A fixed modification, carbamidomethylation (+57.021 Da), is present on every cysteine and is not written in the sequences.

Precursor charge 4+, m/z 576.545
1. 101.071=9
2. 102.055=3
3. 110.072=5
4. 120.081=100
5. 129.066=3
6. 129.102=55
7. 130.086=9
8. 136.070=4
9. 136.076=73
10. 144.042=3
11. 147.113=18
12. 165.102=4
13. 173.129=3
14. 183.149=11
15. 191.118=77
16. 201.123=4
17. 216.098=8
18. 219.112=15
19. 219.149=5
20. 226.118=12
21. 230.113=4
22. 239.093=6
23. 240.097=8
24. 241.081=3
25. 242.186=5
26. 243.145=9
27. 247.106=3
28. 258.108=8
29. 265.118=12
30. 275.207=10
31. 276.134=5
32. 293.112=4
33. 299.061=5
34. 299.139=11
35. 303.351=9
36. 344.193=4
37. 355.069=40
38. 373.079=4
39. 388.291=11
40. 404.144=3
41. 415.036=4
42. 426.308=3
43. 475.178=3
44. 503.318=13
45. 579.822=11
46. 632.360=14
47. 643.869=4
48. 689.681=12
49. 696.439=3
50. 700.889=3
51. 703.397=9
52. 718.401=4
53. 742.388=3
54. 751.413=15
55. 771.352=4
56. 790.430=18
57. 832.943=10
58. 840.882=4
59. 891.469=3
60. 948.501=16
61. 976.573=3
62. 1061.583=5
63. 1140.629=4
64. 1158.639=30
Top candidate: AFQEYYTNKPLGSATEDLKK
Posterior probability: 0.98
Order not fixed by the main ion series: A1-F2, Q3-Y5, S13-T15
Ion assignments:
1. 101.071=9 <immonium Q>
2. 102.055=3 <immonium E>
3. 110.072=5 <unknown>
4. 120.081=100 <immonium F>
5. 129.066=3 <unknown>
6. 129.102=55 <y1-H2O>
7. 130.086=9 <y1-NH3>
8. 136.070=4 <unknown>
9. 136.076=73 <immonium Y>
10. 144.042=3 <unknown>
11. 147.113=18 <y1>
12. 165.102=4 <unknown>
13. 173.129=3 <unknown>
14. 183.149=11 <unknown>
15. 191.118=77 <a2>
16. 201.123=4 <unknown>
17. 216.098=8 <int TN>
18. 219.112=15 <b2>
19. 219.149=5 <unknown>
20. 226.118=12 <unknown>
21. 230.113=4 <int QE-CO>
22. 239.093=6 <unknown>
23. 240.097=8 <int QE-H2O>
24. 241.081=3 <unknown>
25. 242.186=5 <int LK>
26. 243.145=9 <int NK>
27. 247.106=3 <int YT-H2O>
28. 258.108=8 <int QE>
29. 265.118=12 <int YT>
30. 275.207=10 <y2>
31. 276.134=5 <int FQ>
32. 293.112=4 <int EY>
33. 299.061=5 <unknown>
34. 299.139=11 <unknown>
35. 303.351=9 <unknown>
36. 344.193=4 <int TNK>
37. 355.069=40 <unknown>
38. 373.079=4 <unknown>
39. 388.291=11 <y3>
40. 404.144=3 <unknown>
41. 415.036=4 <unknown>
42. 426.308=3 <unknown>
43. 475.178=3 <unknown>
44. 503.318=13 <y4>
45. 579.822=11 <y11++>
46. 632.360=14 <y5>
47. 643.869=4 <y12++>
48. 689.681=12 <unknown>
49. 696.439=3 <unknown>
50. 700.889=3 <y13++>
51. 703.397=9 <unknown>
52. 718.401=4 <unknown>
53. 742.388=3 <unknown>
54. 751.413=15 <y14++>
55. 771.352=4 <unknown>
56. 790.430=18 <unknown>
57. 832.943=10 <y15++>
58. 840.882=4 <unknown>
59. 891.469=3 <y8>
60. 948.501=16 <y9>
61. 976.573=3 <unknown>
62. 1061.583=5 <y10>
63. 1140.629=4 <y11-H2O>
64. 1158.639=30 <y11>

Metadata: Metaproteogenomic study of filamentous chemosynthetic microbial biofilms at a shallow-water CO2/H2S gas vent, comparing a young biofilm (grown 4 days on glass slides) with an established filament community on rocks. One sample of each stage was analysed by label-free metaproteomics, with metagenomes used for protein identification. Conditions of this sample: organism: microbial mat metagenome (Epsilon- and Gammaproteobacteria); material: filamentous microbial biofilm; setting: shallow-water marine gas vent, about 3 m depth; extract: total protein, Laemmli buffer and urea, in-gel trypsin digest; method: label-free nanoLC-MS/MS, C18, Q Exactive HF, data-dependent acquisition. Digestion enzyme: trypsin.